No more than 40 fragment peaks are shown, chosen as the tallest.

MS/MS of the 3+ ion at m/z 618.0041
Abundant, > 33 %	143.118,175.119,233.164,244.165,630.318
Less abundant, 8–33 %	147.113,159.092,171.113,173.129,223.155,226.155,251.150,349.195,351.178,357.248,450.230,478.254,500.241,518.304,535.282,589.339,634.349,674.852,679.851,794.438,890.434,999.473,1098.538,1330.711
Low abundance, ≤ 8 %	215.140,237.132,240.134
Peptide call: FLGNRHSSFVNVHLPK
Reliability: strong, 90%
Chemical formula: C85H130N26O21 | Error: +0.0 ppm | Bonds covered: 6 of 15 | Precursor neutral mass: 1850.990 Da | Residues whose order the peaks leave open: F1-S8, F9-N11
Marked peaks:
* 143.118 = internal-LG-CO
* 147.113 = y1
* 171.113 = internal-LG
* 223.155 = internal-HL-CO
* 226.155 = y2-H2O
* 233.164 = a2
* 244.165 = y2
* 251.150 = internal-HL
* 351.178 = internal-NVH
* 357.248 = y3
* 450.230 = b8++
* 630.318 = b11++
* 679.851 = b12++

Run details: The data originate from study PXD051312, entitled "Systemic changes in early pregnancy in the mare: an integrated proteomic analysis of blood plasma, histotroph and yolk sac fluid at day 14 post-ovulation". Sample species: Equus caballus. Proteins were proteolysed with trypsin. Fragmentation: HCD.